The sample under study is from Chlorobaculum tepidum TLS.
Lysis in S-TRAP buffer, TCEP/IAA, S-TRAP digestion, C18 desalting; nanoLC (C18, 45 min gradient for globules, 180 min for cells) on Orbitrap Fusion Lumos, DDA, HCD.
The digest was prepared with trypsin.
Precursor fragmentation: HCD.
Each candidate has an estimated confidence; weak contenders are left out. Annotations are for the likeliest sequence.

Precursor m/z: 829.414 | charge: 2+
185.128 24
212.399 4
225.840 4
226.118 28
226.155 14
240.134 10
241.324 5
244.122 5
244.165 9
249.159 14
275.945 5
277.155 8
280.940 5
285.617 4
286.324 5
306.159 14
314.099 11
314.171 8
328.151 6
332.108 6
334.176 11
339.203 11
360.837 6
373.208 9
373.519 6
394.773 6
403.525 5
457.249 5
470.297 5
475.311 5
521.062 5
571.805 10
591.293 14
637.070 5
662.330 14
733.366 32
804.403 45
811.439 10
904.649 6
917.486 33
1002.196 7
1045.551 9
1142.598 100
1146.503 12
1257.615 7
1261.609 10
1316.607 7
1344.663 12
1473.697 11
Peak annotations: 306.159 = y(2)+, 591.293 = y(5)+, 662.330 = y(6)+, 733.366 = y(7)+, 804.403 = y(8)+, 917.486 = y(9)+, 1045.551 = y(10)+, 1142.598 = y(11)+, 571.805 = y(11)++, 1257.615 = y(12)+, 1344.663 = y(13)+, 1473.697 = y(14)+, 185.128 = b(2)+, 314.171 = b(3)+, 226.118 = internal PQ, 314.099 = internal ESD-H2O, 332.108 = internal ESD, 339.203 = internal PQL
Proposed peptides:
  AIESDPQLAAAGVEMR: 99%
Calculated monoisotopic mass: 1656.8141 Da; Bond coverage: 11 of 15; From protein: Replication-associated recombination protein A (CT0757, Q8KED2); Residues: 191-206; Species: Chlorobaculum tepidum; Neutral mass: 1656.813 Da; Residues whose order the peaks leave open: A1-I2, G12-E14, M15-R16